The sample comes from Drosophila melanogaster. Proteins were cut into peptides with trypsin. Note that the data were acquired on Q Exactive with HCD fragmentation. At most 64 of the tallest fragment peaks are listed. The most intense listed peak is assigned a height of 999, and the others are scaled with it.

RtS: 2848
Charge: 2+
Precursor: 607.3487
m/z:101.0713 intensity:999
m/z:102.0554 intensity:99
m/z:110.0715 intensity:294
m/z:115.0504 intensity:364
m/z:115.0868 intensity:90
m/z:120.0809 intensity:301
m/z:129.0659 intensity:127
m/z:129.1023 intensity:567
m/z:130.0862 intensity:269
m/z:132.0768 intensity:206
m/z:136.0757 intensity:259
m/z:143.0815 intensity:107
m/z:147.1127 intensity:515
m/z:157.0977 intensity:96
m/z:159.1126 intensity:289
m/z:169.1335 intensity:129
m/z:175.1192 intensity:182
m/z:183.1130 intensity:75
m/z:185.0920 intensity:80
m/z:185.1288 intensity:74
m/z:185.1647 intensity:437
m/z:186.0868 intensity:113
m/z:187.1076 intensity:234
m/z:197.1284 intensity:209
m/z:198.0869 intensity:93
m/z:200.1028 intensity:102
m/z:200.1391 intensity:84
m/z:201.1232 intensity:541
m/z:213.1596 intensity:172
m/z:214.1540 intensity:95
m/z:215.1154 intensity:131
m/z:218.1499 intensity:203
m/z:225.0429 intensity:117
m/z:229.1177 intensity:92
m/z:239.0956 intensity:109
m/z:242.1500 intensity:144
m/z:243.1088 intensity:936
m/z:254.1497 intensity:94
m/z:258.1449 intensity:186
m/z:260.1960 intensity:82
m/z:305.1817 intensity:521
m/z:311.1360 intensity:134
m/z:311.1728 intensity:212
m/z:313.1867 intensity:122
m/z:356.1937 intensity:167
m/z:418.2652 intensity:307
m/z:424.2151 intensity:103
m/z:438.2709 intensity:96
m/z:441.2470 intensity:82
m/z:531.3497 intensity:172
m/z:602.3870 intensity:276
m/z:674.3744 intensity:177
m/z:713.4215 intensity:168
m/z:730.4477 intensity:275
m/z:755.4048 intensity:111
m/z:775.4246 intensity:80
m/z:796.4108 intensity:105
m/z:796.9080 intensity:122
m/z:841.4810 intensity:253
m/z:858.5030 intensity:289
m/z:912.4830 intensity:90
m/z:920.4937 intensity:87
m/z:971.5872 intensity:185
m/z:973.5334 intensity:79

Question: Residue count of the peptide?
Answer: 12 amino acid residues.

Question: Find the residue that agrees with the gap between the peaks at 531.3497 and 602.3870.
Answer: The residue matching the gap of 71.0373 is alanine (A), residue mass 71.0371.

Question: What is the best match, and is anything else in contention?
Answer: GGQLQQALLSAK (0.99)

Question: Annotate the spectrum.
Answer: 147.1127 = y1; 218.1499 = y2; 305.1817 = y3; 418.2652 = y4; 531.3497 = y5; 602.3870 = y6; 730.4477 = y7; 858.5030 = y8; 971.5872 = y9; 115.0504 = b2; 243.1088 = b3; 356.1937 = b4; 129.1023 = y1-H2O; 130.0862 = y1-NH3; 200.1391 = y2-H2O; 201.1232 = y2-NH3; 713.4215 = y7-NH3; 841.4810 = y8-NH3; 215.1154 = a3; 185.1288 = int(AL); 186.0868 = int(GQ); 200.1028 = int(QA); 214.1540 = int(QL-CO); 242.1500 = int(QL); 313.1867 = int(QAL); 441.2470 = int(LQQA); 101.0713 = immonium Q

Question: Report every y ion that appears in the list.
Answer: y1, y2, y3, y4, y5, y6, y7, y8 and y9.

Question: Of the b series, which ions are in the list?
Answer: b2, b3 and b4.

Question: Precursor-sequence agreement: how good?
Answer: Calculated m/z: 607.3486; error: +0.2 ppm.